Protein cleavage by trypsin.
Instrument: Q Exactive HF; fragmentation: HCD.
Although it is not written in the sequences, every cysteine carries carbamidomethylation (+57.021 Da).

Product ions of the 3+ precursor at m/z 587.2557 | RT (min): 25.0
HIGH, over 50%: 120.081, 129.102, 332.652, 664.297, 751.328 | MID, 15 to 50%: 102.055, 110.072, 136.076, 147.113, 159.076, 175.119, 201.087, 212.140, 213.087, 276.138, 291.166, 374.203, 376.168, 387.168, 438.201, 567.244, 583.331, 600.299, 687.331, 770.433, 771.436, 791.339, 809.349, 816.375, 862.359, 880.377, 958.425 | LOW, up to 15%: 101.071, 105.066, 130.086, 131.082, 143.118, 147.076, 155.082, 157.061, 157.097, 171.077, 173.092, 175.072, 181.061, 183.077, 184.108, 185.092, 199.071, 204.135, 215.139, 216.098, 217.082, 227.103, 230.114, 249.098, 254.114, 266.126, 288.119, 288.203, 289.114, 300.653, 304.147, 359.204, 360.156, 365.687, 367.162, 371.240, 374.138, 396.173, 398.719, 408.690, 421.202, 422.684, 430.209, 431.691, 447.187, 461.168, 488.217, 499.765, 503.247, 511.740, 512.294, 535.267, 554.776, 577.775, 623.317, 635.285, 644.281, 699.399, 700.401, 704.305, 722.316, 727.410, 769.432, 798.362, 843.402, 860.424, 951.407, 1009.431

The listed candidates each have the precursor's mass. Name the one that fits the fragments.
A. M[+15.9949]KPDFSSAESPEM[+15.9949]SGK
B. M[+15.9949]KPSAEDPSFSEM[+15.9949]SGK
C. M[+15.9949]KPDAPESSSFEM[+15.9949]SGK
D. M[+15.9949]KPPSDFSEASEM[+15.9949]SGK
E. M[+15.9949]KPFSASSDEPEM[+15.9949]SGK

A
How many b and y ions does each candidate match? 16 for A, 6 for B, 7 for C, 6 for D and 9 for E.

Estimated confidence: 99%
Interpreted peaks:
147.113: y1
204.135: y2
291.166: y3
438.201: y4
567.244: y5
664.297: y6
332.652: y6++
751.328: y7
376.168: y7++
951.407: y9
276.138: b2
488.217: b4
635.285: b5
722.316: b6
809.349: b7
1009.431: b9
129.102: y1-H2O
130.086: y1-NH3
374.203: y4-CH4SO
503.247: y5-CH4SO
600.299: y6-CH4SO
300.653: y6-CH4SO++
687.331: y7-CH4SO
367.162: y7-H2O++
816.375: y8-CH4SO
212.140: b2-CH4SO
704.305: b6-H2O
791.339: b7-H2O
396.173: b7-H2O++
431.691: b8-H2O++
880.377: prec++
131.082: int. SA-CO
147.076: int. SS-CO
157.061: int. SS-H2O
157.097: int. SP-CO
159.076: int. SA
173.092: int. AE-CO
175.072: int. SS
183.077: int. AE-H2O
185.092: int. SP
199.071: int. ES-H2O
201.087: int. AE
213.087: int. PD
217.082: int. ES
227.103: int. PE
288.119: int. SAE
360.156: int. PDF
374.138: int. PEM[+15.9949]
447.187: int. PDFS
461.168: int. SPEM[+15.9949]
102.055: immonium E
120.081: immonium F